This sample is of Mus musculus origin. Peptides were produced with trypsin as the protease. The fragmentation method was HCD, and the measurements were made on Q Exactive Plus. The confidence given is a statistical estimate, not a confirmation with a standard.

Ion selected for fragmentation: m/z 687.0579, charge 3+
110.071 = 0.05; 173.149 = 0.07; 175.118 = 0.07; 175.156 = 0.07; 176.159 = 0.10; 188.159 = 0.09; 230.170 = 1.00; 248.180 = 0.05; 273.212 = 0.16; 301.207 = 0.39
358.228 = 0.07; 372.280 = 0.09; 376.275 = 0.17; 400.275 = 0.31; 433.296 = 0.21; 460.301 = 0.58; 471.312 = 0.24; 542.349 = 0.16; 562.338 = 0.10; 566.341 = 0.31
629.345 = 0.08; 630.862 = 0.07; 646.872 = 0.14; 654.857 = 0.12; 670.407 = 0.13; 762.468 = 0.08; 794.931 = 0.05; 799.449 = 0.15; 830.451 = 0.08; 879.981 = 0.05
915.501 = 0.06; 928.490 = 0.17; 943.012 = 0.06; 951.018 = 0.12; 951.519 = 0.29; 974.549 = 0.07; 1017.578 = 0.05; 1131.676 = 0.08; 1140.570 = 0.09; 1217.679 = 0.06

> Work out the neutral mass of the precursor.
2058.152 Da, i.e. (m/z − 1.00728) × 3.

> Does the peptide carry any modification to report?
Yes. Modification(s): a TMT 6/10/11-plex tag on the N-terminus, a TMT 6/10/11-plex tag on K10 and a TMT 6/10/11-plex tag on K13.

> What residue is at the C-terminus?
Lysine, symbol K.

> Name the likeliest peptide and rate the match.
  [+229.1629]-AVAAQEEPDK[+229.1629]EGK[+229.1629] | high, 99%

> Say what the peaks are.
230.170 is intact tag, 273.212 is a1, 301.207 is b1, 372.280 is a2, 376.275 is y1, 400.275 is b2, 433.296 is y2, 460.301 is y4^2+, 471.312 is b3, 542.349 is b4, 562.338 is y3, 566.341 is y6^2+, 630.862 is y7^2+, 670.407 is b5, 794.931 is y10^2+, 799.449 is b6, 830.451 is y11^2+, 879.981 is y12^2+, 928.490 is b7, 1131.676 is y6, 1140.570 is b9

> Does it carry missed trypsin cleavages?
Missed after K10; count 1.